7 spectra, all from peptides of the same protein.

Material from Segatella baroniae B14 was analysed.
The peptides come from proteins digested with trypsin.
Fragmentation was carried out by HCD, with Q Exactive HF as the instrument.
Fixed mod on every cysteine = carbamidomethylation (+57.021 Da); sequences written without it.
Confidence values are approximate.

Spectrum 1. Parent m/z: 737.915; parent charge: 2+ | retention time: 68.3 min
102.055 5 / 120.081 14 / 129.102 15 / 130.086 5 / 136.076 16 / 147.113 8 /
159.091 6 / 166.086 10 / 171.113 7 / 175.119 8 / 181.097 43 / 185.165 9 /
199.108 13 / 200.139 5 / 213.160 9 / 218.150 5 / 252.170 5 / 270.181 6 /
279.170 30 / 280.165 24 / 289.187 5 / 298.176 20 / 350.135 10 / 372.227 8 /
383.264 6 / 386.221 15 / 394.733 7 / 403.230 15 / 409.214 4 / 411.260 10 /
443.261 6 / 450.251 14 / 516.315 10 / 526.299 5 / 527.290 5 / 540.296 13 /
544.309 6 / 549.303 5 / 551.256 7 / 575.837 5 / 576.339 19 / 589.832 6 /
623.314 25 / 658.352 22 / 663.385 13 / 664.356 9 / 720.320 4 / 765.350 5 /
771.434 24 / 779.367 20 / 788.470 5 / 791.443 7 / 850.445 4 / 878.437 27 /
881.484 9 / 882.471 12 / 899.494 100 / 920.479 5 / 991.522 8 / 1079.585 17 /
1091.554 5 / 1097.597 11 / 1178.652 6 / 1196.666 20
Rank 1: KAATATNLQPTVLF
Confidence in the match: 99%
Peaks accounted for:
120.081: Imm-F
166.086: y1
171.113: int. PT-CO
181.097: int. PT-H2O
185.165: int. VL-CO
199.108: int. PT
200.139: b2
213.160: int. VL
279.170: y2
280.165: int. PTV-H2O
298.176: int. PTV
372.227: b4
386.221: b8²⁺
411.260: int. PTVL
443.261: b5
450.251: b9²⁺
516.315: a6
526.299: b6-H2O
540.296: b11-H2O²⁺
544.309: b6
549.303: b11²⁺
576.339: y5
589.832: b12-H2O²⁺
658.352: b7
771.434: b8
881.484: b9-H2O
882.471: b9-NH3
899.494: b9
1079.585: b11-H2O
1097.597: b11
1178.652: b12-H2O
1196.666: b12

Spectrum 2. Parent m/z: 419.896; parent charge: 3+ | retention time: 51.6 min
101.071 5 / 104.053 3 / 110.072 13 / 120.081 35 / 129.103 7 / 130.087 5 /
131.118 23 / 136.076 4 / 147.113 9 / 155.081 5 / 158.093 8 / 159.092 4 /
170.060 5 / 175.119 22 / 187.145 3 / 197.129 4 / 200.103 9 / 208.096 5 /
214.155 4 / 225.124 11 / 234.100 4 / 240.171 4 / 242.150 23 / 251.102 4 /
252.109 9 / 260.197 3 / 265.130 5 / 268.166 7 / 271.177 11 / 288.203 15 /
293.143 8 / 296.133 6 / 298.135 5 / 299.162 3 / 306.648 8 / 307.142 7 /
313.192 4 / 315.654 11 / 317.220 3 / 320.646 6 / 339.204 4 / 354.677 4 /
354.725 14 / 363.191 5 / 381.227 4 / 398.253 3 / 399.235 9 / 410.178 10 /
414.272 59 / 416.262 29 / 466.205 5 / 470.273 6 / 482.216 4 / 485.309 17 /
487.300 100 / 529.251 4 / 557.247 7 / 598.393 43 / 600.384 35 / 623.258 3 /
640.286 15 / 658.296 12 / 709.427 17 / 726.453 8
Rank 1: GTHNFTIAQLR
Confidence in the match: 99%
Peaks accounted for:
101.071: Imm-Q
110.072: Imm-H
120.081: Imm-F
158.093: y1-NH3
175.119: y1
200.103: int. AQ
214.155: int. QL-CO
242.150: int. QL
252.109: int. HN
271.177: y2-NH3
288.203: y2
296.133: b3
320.646: b6-H2O²⁺
398.253: y3-H2O
399.235: y3-NH3
410.178: b4
416.262: y3
470.273: y4-NH3
487.300: y4
529.251: a5
557.247: b5
600.384: y5
640.286: b6-H2O
658.296: b6

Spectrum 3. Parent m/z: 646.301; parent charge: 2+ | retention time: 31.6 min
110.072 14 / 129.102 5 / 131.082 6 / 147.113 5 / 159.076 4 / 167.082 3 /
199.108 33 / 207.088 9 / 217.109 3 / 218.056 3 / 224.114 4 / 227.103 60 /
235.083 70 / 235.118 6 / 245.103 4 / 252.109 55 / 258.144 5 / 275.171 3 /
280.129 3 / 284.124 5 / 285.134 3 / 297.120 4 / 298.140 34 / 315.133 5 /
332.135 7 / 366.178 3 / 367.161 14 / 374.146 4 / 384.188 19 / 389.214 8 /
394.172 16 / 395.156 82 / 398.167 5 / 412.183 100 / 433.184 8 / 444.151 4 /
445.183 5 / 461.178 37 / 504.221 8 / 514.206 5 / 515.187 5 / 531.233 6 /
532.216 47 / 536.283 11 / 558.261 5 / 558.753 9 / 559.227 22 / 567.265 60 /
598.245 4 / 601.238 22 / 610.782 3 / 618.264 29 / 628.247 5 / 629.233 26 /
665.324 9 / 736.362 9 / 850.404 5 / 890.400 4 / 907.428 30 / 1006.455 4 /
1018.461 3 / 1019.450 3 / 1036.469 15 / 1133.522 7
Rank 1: ASPEGNAEFNQK
Confidence in the match: 99%
Peaks accounted for:
129.102: y1-H2O
131.082: a2
147.113: y1
159.076: b2
258.144: y2-NH3
275.171: y2
284.124: int. PEG
297.120: int. NAE-H2O
315.133: int. NAE
367.161: b4-H2O
389.214: y3
398.167: int. PEGN
536.283: y4
558.261: y10-H2O²⁺
558.753: y10-NH3²⁺
567.265: y10²⁺
598.245: int. PEGNAE
610.782: y11²⁺
665.324: y5
736.362: y6
850.404: y7
890.400: y8-NH3
907.428: y8
1018.461: y9-H2O
1019.450: y9-NH3
1036.469: y9
1133.522: y10

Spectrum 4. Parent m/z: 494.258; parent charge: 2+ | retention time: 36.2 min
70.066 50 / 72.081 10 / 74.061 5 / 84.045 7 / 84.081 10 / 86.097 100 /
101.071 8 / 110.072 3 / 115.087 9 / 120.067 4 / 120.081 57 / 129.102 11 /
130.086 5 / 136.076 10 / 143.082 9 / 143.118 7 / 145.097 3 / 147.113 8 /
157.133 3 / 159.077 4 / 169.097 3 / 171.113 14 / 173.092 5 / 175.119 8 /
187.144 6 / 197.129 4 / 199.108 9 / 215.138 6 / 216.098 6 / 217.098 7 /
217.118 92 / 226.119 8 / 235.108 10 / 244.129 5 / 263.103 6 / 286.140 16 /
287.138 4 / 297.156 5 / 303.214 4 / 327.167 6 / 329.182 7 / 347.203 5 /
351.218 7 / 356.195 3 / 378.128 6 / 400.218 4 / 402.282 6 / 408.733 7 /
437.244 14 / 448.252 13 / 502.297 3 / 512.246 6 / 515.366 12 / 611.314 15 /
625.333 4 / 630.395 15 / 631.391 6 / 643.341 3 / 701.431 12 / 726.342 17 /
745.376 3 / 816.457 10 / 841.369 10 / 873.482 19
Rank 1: AATATNLQPT
Confidence in the match: 99%
Peaks accounted for:
70.066: Imm-P
74.061: Imm-T
84.045: Imm-Q-NH3
86.097: Imm-L/I
101.071: Imm-Q
115.087: a2
120.067: y1
143.082: b2
145.097: int. AT-CO
173.092: int. AT
199.108: y2-H2O
216.098: int. TN
217.118: y2
226.119: b3-H2O
244.129: b3
297.156: b4-H2O
327.167: y3-H2O
329.182: int. TNL
356.195: int. NLQ
400.218: int. ATNL
512.246: b6-H2O
625.333: b7-H2O
643.341: b7

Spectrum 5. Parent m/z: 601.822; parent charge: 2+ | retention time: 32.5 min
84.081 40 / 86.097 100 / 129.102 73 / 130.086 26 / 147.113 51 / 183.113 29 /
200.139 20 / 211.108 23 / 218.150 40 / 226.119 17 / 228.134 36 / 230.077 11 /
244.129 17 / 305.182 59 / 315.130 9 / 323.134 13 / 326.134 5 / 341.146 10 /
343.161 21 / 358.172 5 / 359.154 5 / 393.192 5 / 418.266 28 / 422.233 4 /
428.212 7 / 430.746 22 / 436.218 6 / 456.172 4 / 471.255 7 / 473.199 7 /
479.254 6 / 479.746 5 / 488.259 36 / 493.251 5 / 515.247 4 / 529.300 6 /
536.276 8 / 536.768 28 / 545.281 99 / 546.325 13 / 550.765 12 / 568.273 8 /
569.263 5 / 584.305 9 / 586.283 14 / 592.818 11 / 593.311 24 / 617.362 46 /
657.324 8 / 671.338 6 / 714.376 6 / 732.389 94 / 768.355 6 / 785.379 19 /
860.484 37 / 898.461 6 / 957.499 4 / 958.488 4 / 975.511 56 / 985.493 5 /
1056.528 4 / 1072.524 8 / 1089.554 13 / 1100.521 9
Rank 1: LNDKDAQLSAK
Confidence in the match: 99%
Peaks accounted for:
84.081: Imm-K-NH3
86.097: Imm-L/I
129.102: y1-H2O
130.086: y1-NH3
147.113: y1
200.139: a2
211.108: b2-NH3
218.150: y2
228.134: b2
230.077: int. ND
244.129: int. DK
305.182: y3
315.130: int. DAQ
326.134: b3-NH3
343.161: b3
358.172: int. NDK
359.154: int. DKD
393.192: b7²⁺
418.266: y4
422.233: y8-NH3²⁺
428.212: int. DAQL
430.746: y8²⁺
471.255: b4
473.199: int. NDKD
479.254: y9-H2O²⁺
479.746: y9-NH3²⁺
488.259: y9²⁺
493.251: b9²⁺
529.300: y5-NH3
536.276: y10-H2O²⁺
536.768: y10-NH3²⁺
545.281: y10²⁺
546.325: y5
568.273: b5-H2O
586.283: b5
592.818: p-H2O²⁺
593.311: p-NH3²⁺
617.362: y6
657.324: b6
714.376: y7-H2O
732.389: y7
768.355: b7-NH3
785.379: b7
860.484: y8
898.461: b8
957.499: y9-H2O
958.488: y9-NH3
975.511: y9
985.493: b9
1056.528: b10
1072.524: y10-NH3
1089.554: y10

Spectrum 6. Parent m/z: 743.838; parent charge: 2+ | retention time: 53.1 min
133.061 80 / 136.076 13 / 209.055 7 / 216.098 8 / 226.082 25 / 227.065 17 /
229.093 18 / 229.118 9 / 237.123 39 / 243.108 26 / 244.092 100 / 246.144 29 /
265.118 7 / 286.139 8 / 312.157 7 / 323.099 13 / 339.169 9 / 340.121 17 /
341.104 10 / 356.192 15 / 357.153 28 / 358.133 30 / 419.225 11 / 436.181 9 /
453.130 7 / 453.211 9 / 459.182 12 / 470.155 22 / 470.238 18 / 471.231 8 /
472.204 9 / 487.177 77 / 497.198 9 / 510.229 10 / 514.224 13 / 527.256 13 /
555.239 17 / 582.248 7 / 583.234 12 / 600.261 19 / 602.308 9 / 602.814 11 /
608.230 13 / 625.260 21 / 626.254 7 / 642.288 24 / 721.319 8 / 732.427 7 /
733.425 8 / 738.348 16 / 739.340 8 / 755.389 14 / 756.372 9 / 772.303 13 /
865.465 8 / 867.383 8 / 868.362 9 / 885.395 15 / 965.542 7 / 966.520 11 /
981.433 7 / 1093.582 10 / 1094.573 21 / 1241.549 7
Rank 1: DQNEIDGLNNQIN
Confidence in the match: 99%
Peaks accounted for:
133.061: y1
216.098: a2
226.082: b2-H2O
227.065: b2-NH3
229.093: int. NN
229.118: y2-NH3
243.108: int. QN
244.092: b2
246.144: y2
286.139: int. IDG
340.121: b3-H2O
341.104: b3-NH3
356.192: y3-H2O
357.153: int. NNQ
358.133: b3
459.182: a4
470.155: b4-NH3
470.238: y4-H2O
472.204: int. NEID
487.177: b4
582.248: b5-H2O
583.234: b5-NH3
600.261: b5
772.303: b7
867.383: b8-H2O
868.362: b8-NH3
885.395: b8
981.433: b9-H2O
1241.549: b11

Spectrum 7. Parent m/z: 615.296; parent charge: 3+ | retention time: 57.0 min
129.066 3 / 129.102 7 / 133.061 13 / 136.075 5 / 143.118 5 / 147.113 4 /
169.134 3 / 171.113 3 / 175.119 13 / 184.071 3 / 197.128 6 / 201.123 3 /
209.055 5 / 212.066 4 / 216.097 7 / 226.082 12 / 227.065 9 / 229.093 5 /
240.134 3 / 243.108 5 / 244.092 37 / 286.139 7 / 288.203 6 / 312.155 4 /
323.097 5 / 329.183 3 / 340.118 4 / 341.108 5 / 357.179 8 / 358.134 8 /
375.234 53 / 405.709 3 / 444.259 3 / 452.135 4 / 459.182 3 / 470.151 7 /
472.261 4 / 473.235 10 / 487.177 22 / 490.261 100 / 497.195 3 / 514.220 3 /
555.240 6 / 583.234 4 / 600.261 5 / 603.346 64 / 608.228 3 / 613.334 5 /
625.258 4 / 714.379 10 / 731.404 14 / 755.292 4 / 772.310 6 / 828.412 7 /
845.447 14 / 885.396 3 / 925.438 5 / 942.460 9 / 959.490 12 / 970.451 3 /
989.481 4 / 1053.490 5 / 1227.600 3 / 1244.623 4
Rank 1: DQNEIDGLNNQIN[+0.9840]SLR
Confidence in the match: 99%
Peaks accounted for:
143.118: int. GL-CO
171.113: int. GL
175.119: y1
201.123: int. SL
216.097: a2
226.082: b2-H2O
227.065: b2-NH3
229.093: int. NN
243.108: int. QN
244.092: b2
286.139: int. IDG
288.203: y2
341.108: b3-NH3
357.179: int. NEI
358.134: b3
375.234: y3
459.182: a4
470.151: b4-NH3
473.235: y4-NH3
487.177: b4
490.261: y4
583.234: b5-NH3
600.261: b5
603.346: y5
714.379: y6-NH3
731.404: y6
772.310: b7
845.447: y7
885.396: b8
942.460: y8-NH3
959.490: y8
1227.600: y11-NH3
1244.623: y11

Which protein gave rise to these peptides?
Putative immunoreactive 43 kDa antigen PG32 (PBR_2501, D8DZE1).

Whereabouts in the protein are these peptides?
GTHNFTIAQLR (206-216), DQNEIDGLNNQIN (217-229), DQNEIDGLNNQINSLR (217-232), LNDKDAQLSAK (235-245), KAATATNLQPTVLF (265-278), AATATNLQPT (266-275), ASPEGNAEFNQK (314-325).

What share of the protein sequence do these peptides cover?
Coverage by residue: 64 of 378 (17%).